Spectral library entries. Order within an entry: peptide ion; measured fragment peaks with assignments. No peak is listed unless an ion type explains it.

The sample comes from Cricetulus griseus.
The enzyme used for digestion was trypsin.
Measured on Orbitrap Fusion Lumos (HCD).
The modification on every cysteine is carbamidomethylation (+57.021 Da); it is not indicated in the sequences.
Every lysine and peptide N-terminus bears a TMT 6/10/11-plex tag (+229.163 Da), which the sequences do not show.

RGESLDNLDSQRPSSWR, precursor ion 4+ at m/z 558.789
(158.0926, 12)(y1-NH3+) (159.0919, 28)(Imm-W) (175.1192, 41)(y1+) (230.1705, 100)(cleaved tag)
(286.6718, 12)(b3++) (316.6618, 7)(y5++) (330.1882, 12)(b4++) (344.1725, 7)(y2-NH3+)
(372.1999, 7)(int. SQR) (444.2431, 84)(b6++) (448.2309, 6)(y3+) (493.2533, 10)(y8-H2O++)
(501.2654, 54)(b7++) (502.2587, 85)(y8++) (502.7595, 88)(y8++ 13C) (535.2631, 13)(y4+)
(554.5373, 17)(parent-NH3++++) (554.7858, 17)(parent-NH3++++ 13C) (555.3098, 19)(b3-NH3+) (607.3079, 6)(y10-H2O++)
(614.3054, 7)(y5-H2O+) (615.2886, 7)(y5-NH3+) (615.3204, 53)(b9++) (615.8218, 67)(b9++ 13C)
(632.3157, 93)(y5+) (642.3415, 33)(b4-NH3+) (664.8240, 6)(y11-NH3++) (673.3345, 24)(y11++)
(673.8361, 37)(y11++ 13C) (730.8486, 13)(y12++) (755.4244, 7)(b5-NH3+) (771.3898, 15)(y6-NH3+)
(870.4521, 13)(b6-NH3+) (887.4790, 15)(b6+) (984.4958, 7)(b7-NH3+) (986.4808, 10)(y8-NH3+)
(1001.5214, 15)(b7+) (1101.5066, 11)(y9-NH3+) (1102.5098, 11)(y9-NH3+ 13C)
Posterior probability: 99%

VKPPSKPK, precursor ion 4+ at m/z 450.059
(230.1702, 100)(cleaved tag) (301.2437, 16)(a1+) (329.2389, 19)(b1+) (343.7524, 23)(b2++)
(376.2761, 10)(y1+) (392.2776, 4)(b3++) (415.7965, 4)(y3++) (442.3017, 4)(b6+++)
(455.3172, 4)(y2-H2O+) (459.3122, 4)(y4++) (473.3281, 49)(y2+) (490.3326, 12)(y7+++)
(507.8396, 22)(y5++) (556.3657, 48)(y6++) (639.4027, 8)(int. KPPS) (658.5018, 4)(a2+)
(686.4959, 9)(b2+) (1014.6683, 9)(y5+) (1111.7227, 11)(y6+)
Posterior probability: 99%